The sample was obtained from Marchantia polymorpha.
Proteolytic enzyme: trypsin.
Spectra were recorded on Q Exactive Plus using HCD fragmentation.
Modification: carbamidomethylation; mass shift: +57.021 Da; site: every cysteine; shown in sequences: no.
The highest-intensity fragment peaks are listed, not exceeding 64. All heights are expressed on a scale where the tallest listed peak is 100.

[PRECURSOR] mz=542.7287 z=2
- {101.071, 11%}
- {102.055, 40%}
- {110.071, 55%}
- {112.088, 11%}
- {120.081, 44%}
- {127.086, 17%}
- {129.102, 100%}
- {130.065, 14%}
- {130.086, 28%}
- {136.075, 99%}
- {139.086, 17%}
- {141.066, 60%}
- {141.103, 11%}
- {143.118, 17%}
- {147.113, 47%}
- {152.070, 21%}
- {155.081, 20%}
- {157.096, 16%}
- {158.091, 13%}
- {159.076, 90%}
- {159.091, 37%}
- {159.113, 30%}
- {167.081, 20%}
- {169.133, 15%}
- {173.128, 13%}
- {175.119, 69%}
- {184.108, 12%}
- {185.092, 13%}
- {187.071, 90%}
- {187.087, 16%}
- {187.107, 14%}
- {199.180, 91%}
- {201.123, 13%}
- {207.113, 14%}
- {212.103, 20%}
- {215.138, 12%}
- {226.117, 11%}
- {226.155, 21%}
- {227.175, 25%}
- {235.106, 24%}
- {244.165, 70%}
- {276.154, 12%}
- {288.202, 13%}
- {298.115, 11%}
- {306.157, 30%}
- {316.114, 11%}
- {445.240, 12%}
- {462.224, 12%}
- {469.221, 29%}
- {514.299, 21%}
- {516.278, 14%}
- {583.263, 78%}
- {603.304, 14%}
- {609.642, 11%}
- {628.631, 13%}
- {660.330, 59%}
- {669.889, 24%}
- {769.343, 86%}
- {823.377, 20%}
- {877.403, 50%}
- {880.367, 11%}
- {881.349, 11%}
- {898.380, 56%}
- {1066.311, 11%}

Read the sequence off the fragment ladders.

A neutral mass of 1083.443 Da follows from the precursor at m/z 542.7287 with charge 2+.

Start at 19.018 (water plus a proton) and follow the y series from the C-terminus:
y1 175.119: +156.101 = R
y2 306.157: +131.038 = M
y3 469.221: +163.064 = Y
y4 583.263: +114.042 = N
y5 769.343: +186.080 = W
y6 898.380: +129.037 = E
From the last y ion to the intact peptide (MH+): 186.07 = a gap consistent with W, or A + D, or E + G

b series (read from the N-terminus; start 1.007, a proton):
b ion 187.071: +186.064 = a gap consistent with W, or A + D, or E + G
b ion 316.114: +129.043 = E

These steps get as far as <gap 186.064>EWNYMR, leaving the gaps open.

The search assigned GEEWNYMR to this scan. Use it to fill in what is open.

Gap 186.064 -> GE (186.064)
Whole peptide: calculated 1083.444 Da, measured 1083.443.

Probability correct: 99%
Annotation:
175.119 → y(1)
306.157 → y(2)
469.221 → y(3)
583.263 → y(4)
769.343 → y(5)
898.380 → y(6)
187.071 → b(2)
316.114 → b(3)
158.091 → y(1)-NH3
880.367 → y(6)-H2O
881.349 → y(6)-NH3
159.076 → a(2)
102.055 → immonium E
112.088 → immonium R-NH3
136.075 → immonium Y
159.091 → immonium W